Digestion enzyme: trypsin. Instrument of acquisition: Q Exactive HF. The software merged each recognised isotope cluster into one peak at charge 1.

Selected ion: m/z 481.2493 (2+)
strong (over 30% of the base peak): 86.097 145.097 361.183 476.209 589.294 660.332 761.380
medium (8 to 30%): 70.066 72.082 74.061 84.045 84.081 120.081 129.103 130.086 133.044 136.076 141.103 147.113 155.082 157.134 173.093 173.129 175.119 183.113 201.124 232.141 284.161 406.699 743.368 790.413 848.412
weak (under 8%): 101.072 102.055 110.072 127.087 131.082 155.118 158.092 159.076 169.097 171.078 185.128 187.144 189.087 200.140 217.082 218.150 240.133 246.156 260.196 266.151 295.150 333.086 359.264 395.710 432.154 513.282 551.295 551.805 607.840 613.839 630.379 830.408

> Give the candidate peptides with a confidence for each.
1. LSTAIDEGR | 0.99

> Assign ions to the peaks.
74.06	T immonium
84.05	E-H2O immonium
86.10	L/I immonium
102.06	E immonium
145.10	internal TA-CO
155.08	internal TA-H2O
157.13	internal AI-CO
158.09	y_1-NH3
171.08	internal ST-H2O
173.09	internal TA
173.13	a_2
175.12	y_1
183.11	b_2-H2O
185.13	internal AI
189.09	internal ST
201.12	b_2
232.14	y_2
284.16	b_3-H2O
295.15	y_5++
361.18	y_3
476.21	y_4
589.29	y_5
660.33	y_6
743.37	y_7-H2O
761.38	y_7
830.41	y_8-H2O
848.41	y_8

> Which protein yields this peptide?
Multifunctional fusion protein (SMACR_02805, A0A8S9A1V2), residues 431 to 439.